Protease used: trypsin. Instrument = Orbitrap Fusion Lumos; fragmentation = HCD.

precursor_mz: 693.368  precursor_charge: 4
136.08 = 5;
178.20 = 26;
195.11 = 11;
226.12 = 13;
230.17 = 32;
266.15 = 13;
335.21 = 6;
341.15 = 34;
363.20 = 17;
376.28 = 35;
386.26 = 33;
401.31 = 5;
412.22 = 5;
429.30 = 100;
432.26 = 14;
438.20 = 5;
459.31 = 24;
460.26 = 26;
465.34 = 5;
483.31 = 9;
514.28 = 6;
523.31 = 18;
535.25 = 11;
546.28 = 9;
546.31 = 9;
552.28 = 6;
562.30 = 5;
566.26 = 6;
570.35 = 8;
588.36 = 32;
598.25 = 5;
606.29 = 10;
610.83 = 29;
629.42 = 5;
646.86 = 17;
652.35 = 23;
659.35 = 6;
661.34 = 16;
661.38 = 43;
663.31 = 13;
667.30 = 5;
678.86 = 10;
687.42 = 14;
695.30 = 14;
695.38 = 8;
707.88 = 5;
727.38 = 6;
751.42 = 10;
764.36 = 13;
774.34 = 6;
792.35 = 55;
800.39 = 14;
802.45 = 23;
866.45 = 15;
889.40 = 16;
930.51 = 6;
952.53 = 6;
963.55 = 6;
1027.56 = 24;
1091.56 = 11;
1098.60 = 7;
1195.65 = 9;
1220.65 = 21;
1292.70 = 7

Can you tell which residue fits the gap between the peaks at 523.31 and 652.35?
Gap 129.04: glutamate (E), residue mass 129.04.

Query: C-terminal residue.
K = lysine.

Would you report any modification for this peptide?
Yep: a TMT 6/10/11-plex tag on K2, oxidation on M21 and a TMT 6/10/11-plex tag on K22.

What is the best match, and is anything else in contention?
AK[TMT6plex]PPPGGEQEPPPPAPQDVEM[Oxidation]K[TMT6plex]
Assignment confidence: 99%

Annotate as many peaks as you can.
y1 at 376.28 | y2 at 523.31 | y3 at 652.35 | y4 at 751.42 | y5 at 866.45 | y7 at 1091.56 | y7^2 at 546.28 | y10^2 at 678.86 | y11^2 at 727.38 | b2 at 429.30 | b8 at 963.55 | b9^2 at 546.31 | b10 at 1220.65 | b10^2 at 610.83 | b11^2 at 659.35 | b12^2 at 707.88 | y2-64 at 459.31 | y3-64 at 588.36 | y4-64 at 687.42 | y5-64 at 802.45 | y6-64 at 930.51 | y7-64 at 1027.56 | y7-64^2 at 514.28 | y8-64 at 1098.60 | y9-64 at 1195.65 | y10-64 at 1292.70 | y10-64^2 at 646.86 | y11-64^2 at 695.38 | a2 at 401.31 | internal PPA at 266.15 | internal PQD at 341.15 | internal PPPA at 363.20 | internal PPGGE at 438.20 | internal PPPPA at 460.26 | internal PPPGGE at 535.25 | internal PPGGEQ at 566.26 | internal PGGEQE at 598.25 | internal PPAPQD at 606.29 | whole tag at 230.17